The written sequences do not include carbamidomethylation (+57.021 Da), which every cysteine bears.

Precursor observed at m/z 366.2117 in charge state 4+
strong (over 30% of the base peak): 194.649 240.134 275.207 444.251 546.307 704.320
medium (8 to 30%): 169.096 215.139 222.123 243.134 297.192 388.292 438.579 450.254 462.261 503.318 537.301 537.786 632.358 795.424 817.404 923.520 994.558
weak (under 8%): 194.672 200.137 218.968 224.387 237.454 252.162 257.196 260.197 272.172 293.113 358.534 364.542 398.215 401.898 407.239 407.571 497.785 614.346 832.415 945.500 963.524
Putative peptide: LEKPAKYEDIKK, 99%
Modified residues: none
Precursor error: -4.2 ppm
Backbone bonds with an ion: 10 of 11
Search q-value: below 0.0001
Observed mass: 1460.818 Da
What each peak is:
169.096 internal PA
194.649 y3^2+
200.137 internal AK
215.139 a2
243.134 b2
252.162 y4^2+
257.196 y2-18
275.207 y2
293.113 internal YE
297.192 internal KPA
364.542 y9^3+
388.292 y3
398.215 y6^2+
407.239 y10^3+
407.571 y10^3+ iso1
450.254 y11^3+
462.261 y7^2+
497.785 y8^2+
503.318 y4
537.301 y9-18^2+
546.307 y9^2+
614.346 y5-18
632.358 y5
704.320 internal PAKYED
795.424 y6
923.520 y7
994.558 y8

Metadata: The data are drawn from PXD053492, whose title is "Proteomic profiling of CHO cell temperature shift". Organism: Cricetulus griseus. Sample conditions: strain: CHO-K1 (monoclonal antibody producing); material: cells; medium: SFM-II; treatment: temperature shift to 31 °C. Proteolytic enzyme: trypsin. The spectra come from Orbitrap Eclipse, and fragmentation was by HCD.